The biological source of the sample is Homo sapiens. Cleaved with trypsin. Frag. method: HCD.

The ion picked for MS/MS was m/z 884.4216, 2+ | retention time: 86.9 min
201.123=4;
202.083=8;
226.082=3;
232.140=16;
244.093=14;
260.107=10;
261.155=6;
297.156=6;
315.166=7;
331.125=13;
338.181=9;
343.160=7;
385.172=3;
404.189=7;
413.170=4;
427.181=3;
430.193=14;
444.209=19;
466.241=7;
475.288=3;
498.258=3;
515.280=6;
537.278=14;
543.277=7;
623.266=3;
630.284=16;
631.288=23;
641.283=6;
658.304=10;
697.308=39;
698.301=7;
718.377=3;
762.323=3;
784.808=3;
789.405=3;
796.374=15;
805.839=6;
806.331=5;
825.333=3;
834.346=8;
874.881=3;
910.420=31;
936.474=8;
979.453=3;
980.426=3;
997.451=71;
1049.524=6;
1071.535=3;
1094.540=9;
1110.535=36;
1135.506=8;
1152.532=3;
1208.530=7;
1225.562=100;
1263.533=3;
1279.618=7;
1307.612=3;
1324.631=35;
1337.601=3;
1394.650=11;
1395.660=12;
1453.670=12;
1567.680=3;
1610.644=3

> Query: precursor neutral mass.
First m/z − 1.00728, then × 2: 1766.829 Da.

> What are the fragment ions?
y10 at 1225.56; y8 at 997.45; y5 at 697.31; y9 at 1110.54; y11 at 1324.63; y7 at 910.42; b4 at 444.21; y6 at 796.37; y4 at 537.28; int NQ(deam) at 244.09; int SNQ(deam)V at 430.19; int SNQ(deam) at 331.13; y12 at 1453.67; b6 at 658.30; int VC(cam) at 260.11; y2 at 338.18; int SN at 202.08; b5 at 543.28; int NQ(deam)V at 343.16; y3 at 466.24; y10-NH3 at 1208.53; b3 at 315.17; b3-H2O at 297.16; b6-NH3 at 641.28; a5 at 515.28; b2 at 201.12; b10 at 1071.54; y8-NH3 at 980.43; y11-NH3 at 1307.61; b4-NH3 at 427.18

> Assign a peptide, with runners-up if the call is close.
ISNQ(deam)VDLSNVC(cam)AQYR (confidence 99%)

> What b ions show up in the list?
b2, b3, b4, b5, b6 and b10.